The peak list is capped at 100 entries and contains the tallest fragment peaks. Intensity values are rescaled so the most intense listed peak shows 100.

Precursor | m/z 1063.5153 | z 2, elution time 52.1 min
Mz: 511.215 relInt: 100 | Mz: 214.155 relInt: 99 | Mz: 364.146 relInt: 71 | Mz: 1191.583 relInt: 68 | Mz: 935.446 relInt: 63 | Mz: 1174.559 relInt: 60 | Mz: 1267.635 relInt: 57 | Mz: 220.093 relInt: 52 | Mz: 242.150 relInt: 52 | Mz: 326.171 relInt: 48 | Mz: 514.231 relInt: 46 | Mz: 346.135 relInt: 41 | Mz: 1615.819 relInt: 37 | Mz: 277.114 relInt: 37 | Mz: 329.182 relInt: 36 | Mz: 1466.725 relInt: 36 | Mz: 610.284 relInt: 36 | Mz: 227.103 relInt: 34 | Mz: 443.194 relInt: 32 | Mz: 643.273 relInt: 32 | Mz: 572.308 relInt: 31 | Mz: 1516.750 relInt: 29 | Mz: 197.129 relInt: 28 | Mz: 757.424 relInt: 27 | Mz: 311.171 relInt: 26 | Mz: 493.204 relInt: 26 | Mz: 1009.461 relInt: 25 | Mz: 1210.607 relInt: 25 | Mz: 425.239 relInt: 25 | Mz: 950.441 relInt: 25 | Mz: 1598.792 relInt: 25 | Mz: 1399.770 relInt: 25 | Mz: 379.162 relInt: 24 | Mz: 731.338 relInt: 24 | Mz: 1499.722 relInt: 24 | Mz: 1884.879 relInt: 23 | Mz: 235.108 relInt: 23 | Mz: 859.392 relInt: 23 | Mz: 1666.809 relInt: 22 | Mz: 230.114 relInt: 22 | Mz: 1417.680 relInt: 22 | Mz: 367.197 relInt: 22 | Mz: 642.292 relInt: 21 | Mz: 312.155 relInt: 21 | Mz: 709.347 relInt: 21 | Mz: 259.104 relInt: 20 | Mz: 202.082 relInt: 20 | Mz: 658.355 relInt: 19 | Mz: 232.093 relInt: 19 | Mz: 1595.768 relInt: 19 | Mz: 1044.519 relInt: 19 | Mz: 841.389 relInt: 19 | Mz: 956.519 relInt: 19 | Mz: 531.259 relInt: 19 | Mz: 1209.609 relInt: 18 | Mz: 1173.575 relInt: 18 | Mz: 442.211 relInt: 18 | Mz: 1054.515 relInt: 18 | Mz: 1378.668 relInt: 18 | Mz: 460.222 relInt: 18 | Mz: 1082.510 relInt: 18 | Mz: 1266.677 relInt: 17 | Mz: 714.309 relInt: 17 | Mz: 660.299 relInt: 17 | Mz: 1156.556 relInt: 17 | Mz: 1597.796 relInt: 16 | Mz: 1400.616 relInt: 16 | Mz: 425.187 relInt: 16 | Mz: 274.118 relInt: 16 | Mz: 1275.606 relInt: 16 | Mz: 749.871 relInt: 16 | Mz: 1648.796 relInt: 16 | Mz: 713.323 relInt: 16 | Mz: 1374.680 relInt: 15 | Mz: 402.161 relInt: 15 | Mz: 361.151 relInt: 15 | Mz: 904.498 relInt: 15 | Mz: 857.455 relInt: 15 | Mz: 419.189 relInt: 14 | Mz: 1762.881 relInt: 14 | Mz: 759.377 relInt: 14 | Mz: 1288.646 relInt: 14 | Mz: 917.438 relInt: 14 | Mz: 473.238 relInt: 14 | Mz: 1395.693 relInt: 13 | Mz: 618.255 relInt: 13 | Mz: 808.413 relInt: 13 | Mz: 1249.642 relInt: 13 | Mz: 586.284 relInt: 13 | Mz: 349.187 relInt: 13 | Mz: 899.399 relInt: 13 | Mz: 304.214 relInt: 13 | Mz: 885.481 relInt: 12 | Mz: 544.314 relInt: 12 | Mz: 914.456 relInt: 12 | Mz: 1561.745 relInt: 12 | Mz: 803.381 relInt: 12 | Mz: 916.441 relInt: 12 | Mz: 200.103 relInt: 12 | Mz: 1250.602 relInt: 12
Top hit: QISMAEAQGKFPEVVFSGSN
Conf.: 0.99
PTMs: none
Theoretical neutral mass: 2125.0150 Da
Bonds covered: 17 of 19
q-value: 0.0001
Protein match: Probable small ribosomal subunit protein cS23 (slr0923, Q55385)
Protein's organism: Synechocystis sp.
Measured neutral mass: 2125.016 Da
Peaks accounted for:
511.22: y5
214.16: a2
364.15: y4
1191.58: b11
935.45: y9
1174.56: b11-17
1267.64: y12
220.09: y2
242.15: b2
326.17: internal-PEV
514.23: b5-17
346.14: y4-18
1615.82: b15
277.11: y3
329.18: b3
1466.73: y14
610.28: y6
227.10: internal-PE
443.19: b4-17
643.27: b6-17
572.31: internal-PEVVF
1516.75: b14
311.17: b3-18
493.20: y5-18
1210.61: y11
425.24: internal-PEVV
1598.79: b15-17
379.16: internal-FSGS
731.34: b7
1499.72: b14-17
1884.88: y18
235.11: internal-FS
859.39: b8
1666.81: y16
1417.68: b13
642.29: b6-18
312.16: b3-17
709.35: y7
259.10: y3-18
202.08: y2-18
232.09: internal-SGS
1595.77: y15
1044.52: b10
841.39: b8-18
531.26: b5
1173.58: b11-18
442.21: b4-18
1054.52: precursor-18^2
1378.67: y13-17
460.22: b4
1082.51: y10
714.31: b7-17
660.30: b6
1597.80: b15-18
749.87: b14-18^2
1648.80: y16-18
713.32: b7-18
1762.88: b16
1288.65: b12
917.44: y9-18
473.24: internal-FPEV
1395.69: y13
808.41: b15^2
899.40: b9-17
200.10: internal-AQ
1250.60: y12-17

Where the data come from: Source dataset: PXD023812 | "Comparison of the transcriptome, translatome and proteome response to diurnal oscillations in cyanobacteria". Organism: Synechocystis sp. PCC 6803 substr. GT-I. Sample details: strain: PCC 6803 substrain GT-I; material: cells; medium: BG-11; setting: turbidostat photobioreactor, artificial day-night light regime, 7% CO2. Peptides were generated by digestion with trypsin. Instrument: Q Exactive HF, HCD.